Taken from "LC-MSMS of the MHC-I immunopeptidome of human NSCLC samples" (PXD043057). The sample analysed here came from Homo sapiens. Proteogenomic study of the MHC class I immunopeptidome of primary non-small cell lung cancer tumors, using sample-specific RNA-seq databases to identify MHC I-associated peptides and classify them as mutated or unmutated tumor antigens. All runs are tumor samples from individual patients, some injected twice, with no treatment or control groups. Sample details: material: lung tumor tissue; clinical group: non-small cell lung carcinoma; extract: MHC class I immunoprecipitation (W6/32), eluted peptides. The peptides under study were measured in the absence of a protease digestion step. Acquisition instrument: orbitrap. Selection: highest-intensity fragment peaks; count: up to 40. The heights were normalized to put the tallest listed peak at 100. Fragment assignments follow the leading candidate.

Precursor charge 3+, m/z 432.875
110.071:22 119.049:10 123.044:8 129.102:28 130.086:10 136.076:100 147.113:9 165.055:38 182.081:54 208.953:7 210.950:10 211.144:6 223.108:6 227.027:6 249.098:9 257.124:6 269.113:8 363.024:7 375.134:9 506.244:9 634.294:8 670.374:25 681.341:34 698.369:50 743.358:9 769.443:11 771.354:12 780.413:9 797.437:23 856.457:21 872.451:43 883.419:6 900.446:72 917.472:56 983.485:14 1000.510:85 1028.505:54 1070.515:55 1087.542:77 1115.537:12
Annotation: {"136.076": "imm(Y)", "182.081": "y1+", "269.113": "y2+", "506.244": "b8-NH3++", "670.374": "a5+", "681.341": "b5-NH3+", "698.369": "b5+", "769.443": "a6+", "780.413": "b6-NH3+", "797.437": "b6+", "872.451": "a7+", "883.419": "b7-NH3+", "900.446": "b7+", "1000.510": "a8+", "1028.505": "b8+", "1087.542": "a9+", "1115.537": "b9+"}
Matches:
  RQRQEVCQSY 99%
Modifications: none
Formula: C52H85N19O18S
Theoretical neutral mass: 1295.6041 Da
Share of listed intensity explained: 65%
Bonds covered: 5 of 9
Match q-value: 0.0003
Species: Homo sapiens
Stretches of unproven order: R1-E5